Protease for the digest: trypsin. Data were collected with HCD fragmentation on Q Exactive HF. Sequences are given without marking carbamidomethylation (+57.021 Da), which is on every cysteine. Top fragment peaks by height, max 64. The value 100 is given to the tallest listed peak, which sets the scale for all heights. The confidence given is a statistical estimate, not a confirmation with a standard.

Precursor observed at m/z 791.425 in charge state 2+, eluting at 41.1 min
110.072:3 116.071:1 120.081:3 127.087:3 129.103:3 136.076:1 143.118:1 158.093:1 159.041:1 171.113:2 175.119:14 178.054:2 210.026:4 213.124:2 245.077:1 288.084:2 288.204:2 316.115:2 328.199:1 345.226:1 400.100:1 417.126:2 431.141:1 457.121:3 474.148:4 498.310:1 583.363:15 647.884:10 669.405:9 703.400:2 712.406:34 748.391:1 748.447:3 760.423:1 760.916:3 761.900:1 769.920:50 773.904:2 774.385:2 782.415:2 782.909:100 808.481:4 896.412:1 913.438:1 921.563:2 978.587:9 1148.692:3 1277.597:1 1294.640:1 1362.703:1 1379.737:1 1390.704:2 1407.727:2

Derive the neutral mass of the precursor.
The expression (m/z − 1.00728) × 2 evaluates to 1580.835 Da.

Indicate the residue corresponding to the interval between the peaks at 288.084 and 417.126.
Gap: 129.042 | Match: glutamate (E) | Residue mass: 129.043

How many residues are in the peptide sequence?
Number of residues: 14.

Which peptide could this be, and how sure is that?
1. [Carbamyl]-DEEGLGIRPNIGIR: fairly high, 85%

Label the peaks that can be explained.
[(175.119, "y1"), (288.204, "y2"), (345.226, "y3"), (669.405, "y6"), (498.310, "y9++"), (583.363, "y11++"), (647.884, "y12++"), (712.406, "y13++"), (159.041, "b1"), (288.084, "b2"), (417.126, "b3"), (474.148, "b4"), (913.438, "b8"), (1294.640, "b12"), (1407.727, "b13"), (158.093, "y1-NH3"), (328.199, "y3-NH3"), (808.481, "y7-NH3"), (921.563, "y8-NH3"), (978.587, "y9-NH3"), (1148.692, "y11-NH3"), (703.400, "y13-H2O++"), (896.412, "b8-NH3"), (1390.704, "b13-NH3"), (1379.737, "a13"), (782.415, "precursor-H2O++"), (782.909, "precursor-NH3++"), (143.118, "int(GL-CO)"), (171.113, "int(GL)"), (316.115, "int(EEG)")]

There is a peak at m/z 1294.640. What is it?
m/z 1294.640 represents b12, namely the first 12 residues (DEEGLGIRPNIG), charge 1+.

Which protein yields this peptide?
Putative Iron(III) dicitrate transport protein FecA (NITINOP_1884, A0A0S4KUJ1), residues 123 to 136.

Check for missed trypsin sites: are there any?
Missed sites: 0.